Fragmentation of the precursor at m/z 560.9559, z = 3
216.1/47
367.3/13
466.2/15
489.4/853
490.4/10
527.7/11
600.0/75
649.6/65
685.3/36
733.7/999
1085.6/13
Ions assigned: y8 1085.6, y9^2+ 600.0, y10^2+ 649.6, y11^2+ 685.3, y12^2+ 733.7, y12^3+ 489.4, b2 216.1
Top hit: TNPAVIPIEC[Propionamide]HYPR (confidence 0.35)
Precursor neutral mass: 1679.846 Da

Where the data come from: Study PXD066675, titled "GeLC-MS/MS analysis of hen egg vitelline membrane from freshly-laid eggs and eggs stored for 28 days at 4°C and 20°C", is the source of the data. The analysed material came from Gallus gallus. Digestion was done with trypsin. Instrument: LTQ Orbitrap Velos. MS2 resolution: low (0.5 m/z tolerance).